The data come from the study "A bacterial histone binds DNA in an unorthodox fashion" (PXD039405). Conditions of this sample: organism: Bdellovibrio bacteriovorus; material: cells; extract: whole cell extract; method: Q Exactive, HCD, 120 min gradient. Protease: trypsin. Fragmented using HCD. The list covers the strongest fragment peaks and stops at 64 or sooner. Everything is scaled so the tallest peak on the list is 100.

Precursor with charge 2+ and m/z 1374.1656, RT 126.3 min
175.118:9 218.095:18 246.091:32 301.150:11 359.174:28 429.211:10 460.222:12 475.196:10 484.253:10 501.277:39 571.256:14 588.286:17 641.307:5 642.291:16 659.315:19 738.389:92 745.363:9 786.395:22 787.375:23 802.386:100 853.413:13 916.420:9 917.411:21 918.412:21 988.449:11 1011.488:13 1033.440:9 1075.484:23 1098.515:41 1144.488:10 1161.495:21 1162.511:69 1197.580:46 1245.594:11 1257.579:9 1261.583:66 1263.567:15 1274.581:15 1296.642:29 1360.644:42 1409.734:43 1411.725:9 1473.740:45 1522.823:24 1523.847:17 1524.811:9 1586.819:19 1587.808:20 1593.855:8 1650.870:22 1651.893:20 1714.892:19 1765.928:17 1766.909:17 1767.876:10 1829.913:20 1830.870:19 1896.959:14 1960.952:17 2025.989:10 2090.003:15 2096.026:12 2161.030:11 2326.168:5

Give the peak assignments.
175.118 y1+
501.277 y4+
745.363 y6+
802.386 y7+
917.411 y8+
988.449 y9+
1075.484 y10+
1162.511 y11+
1261.583 y12+
1360.644 y13+
1473.740 y14+
1586.819 y15+
1714.892 y17+
1829.913 y18+
1960.952 y19+
246.091 b2+
359.174 b3+
460.222 b4+
588.286 b6+
659.315 b7+
787.375 b8+
918.412 b9+
1033.440 b10+
1161.495 b12+
1274.581 b13+
484.253 y4-NH3+
738.389 y7-CH4SO+
853.413 y8-CH4SO+
1011.488 y10-CH4SO+
1098.515 y11-CH4SO+
1197.580 y12-CH4SO+
1409.734 y14-CH4SO+
1522.823 y15-CH4SO+
1593.855 y16-CH4SO+
1650.870 y17-CH4SO+
2096.026 y21-CH4SO+
571.256 b6-NH3+
641.307 b7-H2O+
642.291 b7-NH3+
218.095 a2+
301.150 int(TGAA)

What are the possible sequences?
{"NMITGAAQMDGAILVVSSADGPM[+15.9949]PQTR": "99%"}

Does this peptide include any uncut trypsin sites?
Missed cleavages: none.